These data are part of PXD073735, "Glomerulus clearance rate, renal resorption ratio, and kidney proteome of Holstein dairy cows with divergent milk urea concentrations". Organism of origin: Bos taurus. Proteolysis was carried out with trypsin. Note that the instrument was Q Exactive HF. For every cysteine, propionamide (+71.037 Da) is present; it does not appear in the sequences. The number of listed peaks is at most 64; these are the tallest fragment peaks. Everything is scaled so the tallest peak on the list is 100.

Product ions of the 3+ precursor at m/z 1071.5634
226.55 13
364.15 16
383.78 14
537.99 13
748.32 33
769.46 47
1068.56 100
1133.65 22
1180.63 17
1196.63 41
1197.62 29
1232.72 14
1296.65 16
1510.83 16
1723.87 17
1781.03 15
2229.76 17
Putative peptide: ESYEASVPISTPAGSLLLTVQPSDPLSSPLR selected as M+1 (weak, 60%) / something else (weak, 40%)
Measured neutral mass: 3211.668 Da (M+1 peak)
Fragment ions:
| m/z | ion |
|---|---|
| 364.15 | int. YEA |
| 748.32 | b(7)-H2O |
| 769.46 | y(7) |
| 1068.56 | y(10) |
| 1196.63 | y(11) |